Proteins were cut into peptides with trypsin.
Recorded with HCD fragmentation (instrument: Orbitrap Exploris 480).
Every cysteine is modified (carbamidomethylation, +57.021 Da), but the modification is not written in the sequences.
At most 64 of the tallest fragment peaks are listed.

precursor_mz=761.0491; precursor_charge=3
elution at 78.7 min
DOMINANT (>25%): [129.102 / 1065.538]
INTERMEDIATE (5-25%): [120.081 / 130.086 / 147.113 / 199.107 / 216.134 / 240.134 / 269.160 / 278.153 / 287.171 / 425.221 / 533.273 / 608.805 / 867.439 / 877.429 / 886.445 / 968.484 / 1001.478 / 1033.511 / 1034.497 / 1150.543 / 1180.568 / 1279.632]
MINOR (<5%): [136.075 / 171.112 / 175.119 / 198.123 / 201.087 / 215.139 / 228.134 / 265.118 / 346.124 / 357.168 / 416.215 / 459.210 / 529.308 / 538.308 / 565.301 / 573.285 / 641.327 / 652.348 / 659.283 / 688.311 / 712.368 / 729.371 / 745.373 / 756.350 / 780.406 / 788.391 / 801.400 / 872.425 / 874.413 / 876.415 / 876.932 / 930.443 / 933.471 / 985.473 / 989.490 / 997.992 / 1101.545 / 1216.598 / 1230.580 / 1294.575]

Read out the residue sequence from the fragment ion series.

With m/z 761.0491 and charge 3+, the precursor has a neutral mass of 2280.125 Da.

y series | from C-terminus | start H2O + H+ (19.018):
y1 147.113: +128.095 = K
y2 278.153: +131.040 = M
y3 425.221: +147.068 = F
y4 538.308: +113.087 = L/I
y5 652.348: +114.040 = N
y6 780.406: +128.058 = Q
y7 867.439: +87.033 = S
y8 968.484: +101.045 = T
y9 1065.538: +97.054 = P
y10 1180.568: +115.030 = D
y11 1279.632: +99.064 = V
What is left from the last y ion to MH+: 1001.50 = a gap, left open

b ladder, starting at 1.007 for a proton, read from the N-terminus:
b2 216.134: +215.127 = a gap that may be K + S (this step gives no order)
b3 287.171: +71.037 = A
b4 416.215: +129.044 = E
b? 745.373: +329.158 = a gap, left open
b? 874.413: +129.040 = E
b? 1216.598: +342.185 = a gap that may be R + W (this step gives no order)

Between the cleavages of b 874.413 and y 1279.632, by the precursor mass: 128.10 = K

Reading, N- to C-terminus: [gap 215.127]AE[gap 329.158]EKVDPTSQNLFMK (unresolved stretches are given as masses). Each L may be isoleucine.

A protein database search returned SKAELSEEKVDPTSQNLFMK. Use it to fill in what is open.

SK weighs 215.127, for the gap of 215.127.
LSE weighs 329.159, for the gap of 329.158.
The whole peptide comes to 2280.131 Da, against 2280.125 measured.

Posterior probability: 0.99
Fragment matches:
120.081,Imm-F
129.102,y1-H2O
130.086,y1-NH3
147.113,y1
198.123,b2-H2O
199.107,b2-NH3
201.087,internal AE
216.134,b2
228.134,internal NL
269.160,b3-H2O
278.153,y2
287.171,b3
346.124,internal SEE
416.215,b4
425.221,y3
459.210,internal ELSE
533.273,y9²⁺
538.308,y4
608.805,b11²⁺
641.327,internal PTSQNL
652.348,y5
745.373,b7
780.406,y6
867.439,y7
872.425,b16²⁺
874.413,b8
876.932,y15²⁺
877.429,y15²⁺ M+1
933.471,y16²⁺
968.484,y8
985.473,b9-NH3
997.992,y17²⁺
1033.511,y18²⁺
1065.538,y9
1180.568,y10
1216.598,b11
1279.632,y11